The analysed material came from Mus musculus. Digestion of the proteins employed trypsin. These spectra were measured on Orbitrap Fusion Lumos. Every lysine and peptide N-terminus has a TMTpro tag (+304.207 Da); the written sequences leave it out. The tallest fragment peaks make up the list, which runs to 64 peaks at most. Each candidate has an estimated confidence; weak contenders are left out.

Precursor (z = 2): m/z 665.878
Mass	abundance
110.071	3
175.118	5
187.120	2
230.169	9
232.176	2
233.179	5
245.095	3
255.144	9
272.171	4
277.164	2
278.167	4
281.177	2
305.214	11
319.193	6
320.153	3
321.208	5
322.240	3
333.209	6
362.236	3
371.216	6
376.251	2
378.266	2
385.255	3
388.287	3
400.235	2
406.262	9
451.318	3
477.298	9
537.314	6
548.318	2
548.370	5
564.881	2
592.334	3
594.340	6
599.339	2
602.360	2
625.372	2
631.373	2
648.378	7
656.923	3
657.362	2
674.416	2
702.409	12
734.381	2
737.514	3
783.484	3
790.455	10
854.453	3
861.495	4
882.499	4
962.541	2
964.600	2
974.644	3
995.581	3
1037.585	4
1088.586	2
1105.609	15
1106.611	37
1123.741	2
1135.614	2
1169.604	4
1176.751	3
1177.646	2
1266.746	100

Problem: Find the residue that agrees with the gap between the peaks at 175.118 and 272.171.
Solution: Difference 97.053, in line with proline (P) (residue mass 97.053).

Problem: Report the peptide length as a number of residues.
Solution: 10 amino acid residues.

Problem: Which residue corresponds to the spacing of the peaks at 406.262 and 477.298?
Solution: Peak-to-peak difference 71.036; matches alanine (A), residue mass 71.037.

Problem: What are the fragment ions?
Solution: 175.12: y1, 272.17: y2, 385.26: y3, 854.45: y8, 406.26: b1, 477.30: b2, 631.37: b4, 702.41: b5, 255.14: y2-NH3, 790.46: y8-CH4SO, 861.50: y9-CH4SO, 882.50: b7-CH4SO, 995.58: b8-CH4SO, 378.27: a1, 674.42: a5, 657.36: precursor-NH3^2+, 305.21: cleaved tag

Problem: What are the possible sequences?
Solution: TAPGAPM(ox)LPR, 0.99

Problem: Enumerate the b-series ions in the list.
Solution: b1, b2, b4 and b5.